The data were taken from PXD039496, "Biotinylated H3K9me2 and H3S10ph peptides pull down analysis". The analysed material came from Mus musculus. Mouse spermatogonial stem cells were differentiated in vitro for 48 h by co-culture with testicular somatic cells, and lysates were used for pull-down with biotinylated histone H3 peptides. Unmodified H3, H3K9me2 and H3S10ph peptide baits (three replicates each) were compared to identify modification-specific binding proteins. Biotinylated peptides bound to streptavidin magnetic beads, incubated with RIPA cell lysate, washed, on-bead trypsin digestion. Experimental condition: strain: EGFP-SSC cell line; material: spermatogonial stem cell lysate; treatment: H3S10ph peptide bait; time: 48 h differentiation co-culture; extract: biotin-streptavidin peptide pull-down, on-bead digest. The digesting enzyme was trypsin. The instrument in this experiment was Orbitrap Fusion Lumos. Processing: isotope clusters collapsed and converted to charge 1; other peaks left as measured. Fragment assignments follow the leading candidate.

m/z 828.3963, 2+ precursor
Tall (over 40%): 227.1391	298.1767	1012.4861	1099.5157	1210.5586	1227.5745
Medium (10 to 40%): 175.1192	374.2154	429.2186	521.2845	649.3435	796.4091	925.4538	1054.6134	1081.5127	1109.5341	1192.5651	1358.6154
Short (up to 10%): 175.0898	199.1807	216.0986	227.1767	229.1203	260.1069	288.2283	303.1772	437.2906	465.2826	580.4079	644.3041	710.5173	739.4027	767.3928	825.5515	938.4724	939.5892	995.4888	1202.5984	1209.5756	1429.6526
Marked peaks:
m/z 175.1192: y1+ +R
m/z 303.1772: y2+ +Q
m/z 374.2154: y3+ +A
m/z 521.2845: y4+ +F
m/z 649.3435: y5+ +Q
m/z 796.4091: y6+ +F
m/z 925.4538: y7+ +E
m/z 1012.4861: y8+ +S
m/z 1099.5157: y9+ +S
m/z 1227.5745: y10+ +Q
m/z 1358.6154: y11+ +M
m/z 1429.6526: y12+ +A
m/z 227.1391: b2+ +(+42.01)-AL
m/z 298.1767: b3+ +A
m/z 429.2186: b4+ +M
m/z 644.3041: b6+ +QS
m/z 1081.5127: y9-H2O+
m/z 1209.5756: y10-H2O+
m/z 1210.5586: y10-NH3+
m/z 216.0986: internal QS
m/z 260.1069: internal MQ
Proposed peptide: (+42.01)-ALAMQSSEFQFAQR (99%)
Formula: C72H110N20O23S
Theoretical neutral mass: 1654.7773 Da
Precursor mass error: +0.4 ppm
Bond coverage: 12 of 13
From protein: Ribosomal RNA processing protein 1 homolog B (Rrp1b, Q91YK2)
Protein positions: 2-15
Protein's organism: Mus musculus
Measured neutral mass: 1654.778 Da
Order taken from the database: A1-L2